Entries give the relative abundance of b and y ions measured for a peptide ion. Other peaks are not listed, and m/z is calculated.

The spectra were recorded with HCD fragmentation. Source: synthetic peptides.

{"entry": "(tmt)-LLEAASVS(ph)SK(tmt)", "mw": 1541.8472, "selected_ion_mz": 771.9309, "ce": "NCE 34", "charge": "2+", "peaks": [[343.254, 1000, "b1"], [376.276, 280, "y1"], [456.338, 570, "b2"], [463.308, 410, "y2"], [585.381, 810, "b3"], [630.306, 10, "y3"], [656.418, 530, "b4"], [727.455, 470, "b5"], [814.487, 270, "b6"], [816.407, 20, "y5"], [913.556, 70, "b7"], [1200.607, 10, "y9"]]}

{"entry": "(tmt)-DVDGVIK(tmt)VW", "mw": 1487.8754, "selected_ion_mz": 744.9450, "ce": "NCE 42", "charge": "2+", "peaks": [[205.097, 70, "y1"], [345.197, 750, "b1"], [444.266, 190, "b2"], [559.292, 940, "b3"], [593.366, 360, "b7++"], [616.314, 760, "b4"], [642.900, 90, "b8++"], [661.423, 320, "y3"], [715.382, 1000, "b5"], [774.508, 230, "y4"], [828.466, 530, "b6"], [930.597, 260, "y6"], [1045.624, 70, "y7"], [1144.693, 50, "y8"]]}

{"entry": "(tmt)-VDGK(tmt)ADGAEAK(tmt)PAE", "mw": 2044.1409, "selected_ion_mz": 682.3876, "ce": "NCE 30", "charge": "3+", "peaks": [[316.150, 60, "y3"], [329.239, 40, "b1"], [444.266, 180, "b2"], [465.295, 40, "b5++"], [522.808, 1000, "b6++"], [551.319, 30, "b7++"], [586.837, 50, "b8++"], [651.359, 120, "b9++"], [673.408, 30, "y4"], [686.877, 50, "b10++"], [744.445, 50, "y5"], [801.449, 230, "y12++"], [858.962, 90, "y13++"], [865.506, 60, "b11++"], [873.488, 20, "y6"], [944.525, 220, "y7"], [1001.547, 240, "y8"]]}

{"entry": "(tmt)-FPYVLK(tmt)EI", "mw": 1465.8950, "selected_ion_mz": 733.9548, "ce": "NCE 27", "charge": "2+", "peaks": [[377.239, 1000, "b1"], [545.839, 130, "y7++"], [603.886, 130, "b6++"], [618.402, 60, "y3"], [637.355, 40, "b3"], [668.407, 270, "b7++"], [731.486, 90, "y4"], [736.423, 90, "b4"], [830.555, 70, "y5"], [849.507, 50, "b5"], [993.618, 40, "y6"], [1090.671, 770, "y7"]]}

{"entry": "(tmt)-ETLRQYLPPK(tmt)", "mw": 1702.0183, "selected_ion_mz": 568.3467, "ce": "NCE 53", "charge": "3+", "peaks": [[237.168, 60, "y2++"], [359.213, 460, "b1"], [365.226, 340, "b4++"], [376.276, 1000, "y1"], [429.256, 140, "b5++"], [460.260, 600, "b2"], [473.328, 1000, "y2"], [510.787, 80, "b6++"], [570.381, 330, "y3"], [573.345, 310, "b3"], [729.446, 220, "b4"]]}

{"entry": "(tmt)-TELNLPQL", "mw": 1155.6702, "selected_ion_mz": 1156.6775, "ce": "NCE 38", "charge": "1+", "peaks": [[260.160, 20, "y2"], [331.218, 130, "b1"], [357.213, 80, "y3"], [460.260, 520, "b2"], [573.345, 370, "b3"], [687.387, 1000, "b4"], [800.472, 150, "b5"]]}

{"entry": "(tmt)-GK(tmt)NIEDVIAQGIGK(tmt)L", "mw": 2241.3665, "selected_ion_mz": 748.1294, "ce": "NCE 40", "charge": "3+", "peaks": [[379.750, 40, "b3++"], [436.292, 30, "b4++"], [489.360, 30, "y2"], [500.813, 60, "b5++"], [546.381, 160, "y3"], [558.327, 1000, "b6++"], [607.861, 230, "b7++"], [659.465, 40, "y4"], [664.403, 80, "b8++"], [699.922, 40, "b9++"], [716.487, 110, "y5"], [758.492, 20, "b3"], [844.545, 40, "y6"], [915.582, 60, "y7"], [1028.667, 10, "y8"], [1115.646, 60, "b6"], [1214.714, 20, "b7"]]}

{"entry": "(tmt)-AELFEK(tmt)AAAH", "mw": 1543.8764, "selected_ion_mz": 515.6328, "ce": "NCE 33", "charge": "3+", "peaks": [[156.077, 700, "y1"], [227.114, 200, "y2"], [298.151, 30, "y3"], [301.207, 20, "b1"], [363.727, 30, "y5++"], [369.188, 20, "y4"], [428.248, 20, "y6++"], [430.250, 60, "b2"], [501.782, 20, "y7++"], [543.334, 100, "b3"], [588.855, 220, "b6++"], [624.374, 300, "b7++"], [659.892, 800, "b8++"], [690.402, 50, "b4"], [695.411, 1000, "b9++"], [726.446, 20, "y5"], [819.445, 30, "b5"], [855.489, 10, "y6"]]}